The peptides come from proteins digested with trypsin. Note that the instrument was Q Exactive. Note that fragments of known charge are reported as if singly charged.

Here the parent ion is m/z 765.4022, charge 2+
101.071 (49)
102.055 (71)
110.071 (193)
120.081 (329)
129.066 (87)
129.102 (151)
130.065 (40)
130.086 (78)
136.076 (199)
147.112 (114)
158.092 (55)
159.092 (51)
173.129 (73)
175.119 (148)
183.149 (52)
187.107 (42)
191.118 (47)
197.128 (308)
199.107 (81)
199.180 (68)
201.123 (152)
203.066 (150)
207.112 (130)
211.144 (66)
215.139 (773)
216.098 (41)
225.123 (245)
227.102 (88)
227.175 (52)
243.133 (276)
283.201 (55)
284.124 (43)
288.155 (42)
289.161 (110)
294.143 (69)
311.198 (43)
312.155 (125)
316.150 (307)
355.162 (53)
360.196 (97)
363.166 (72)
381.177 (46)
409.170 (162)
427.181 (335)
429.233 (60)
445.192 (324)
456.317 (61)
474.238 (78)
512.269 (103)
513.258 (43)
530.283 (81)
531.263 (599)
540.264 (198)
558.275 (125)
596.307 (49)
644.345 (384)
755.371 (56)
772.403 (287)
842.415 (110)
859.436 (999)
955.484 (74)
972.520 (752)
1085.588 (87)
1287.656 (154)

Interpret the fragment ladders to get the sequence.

The precursor, m/z 765.4022 with charge state 2+, has neutral mass 1528.790 Da.

y-ion series, C-terminus onward, starting at 19.018 (water plus a proton):
y1 175.119: +156.101 = R
y2 289.161: +114.042 = N
y3 360.196: +71.035 = A
y4 474.238: +114.042 = N
y5 531.263: +57.025 = G
y6 644.345: +113.082 = L/I
y7 772.403: +128.058 = Q
y8 859.436: +87.033 = S
y9 972.520: +113.084 = L/I
y? 1287.656: +315.136 = possibly E + W
Spacing between the final y ion and MH+: 242.14 = possibly E + L/I, or K + N

b-ion ladder, read starting at the N-terminus, from a single proton (1.007):
b2 243.133: +242.126 = possibly E + L/I, or K + N
b4 445.192: +202.059 = possibly A + M, or D + S
b5 558.275: +113.083 = L/I

The steps fix [gap 242.126][gap 202.059]LLSQLGNANR, where a mass stands for residues that they leave open. Read L as L or I.

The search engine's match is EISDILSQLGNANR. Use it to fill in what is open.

EI weighs 242.127, for the gap of 242.126.
SD weighs 202.059, for the gap of 202.059.
Whole peptide: calculated 1528.785 Da, measured 1528.790.

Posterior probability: 0.99
Peak annotations:
175.12	y(1)
289.16	y(2)
360.20	y(3)
474.24	y(4)
531.26	y(5)
644.35	y(6)
772.40	y(7)
859.44	y(8)
972.52	y(9)
1287.66	y(12)
243.13	b(2)
445.19	b(4)
558.28	b(5)
158.09	y(1)-NH3
755.37	y(7)-NH3
842.42	y(8)-NH3
955.48	y(9)-NH3
225.12	b(2)-H2O
312.16	b(3)-H2O
427.18	b(4)-H2O
540.26	b(5)-H2O
102.06	a(1)
215.14	a(2)
530.28	a(5)
173.13	IS-CO internal
199.18	IL-CO internal
201.12	IS internal
203.07	SD internal
216.10	SQ internal
227.18	IL internal
316.15	ISD internal
429.23	ISDI internal
101.07	imm Q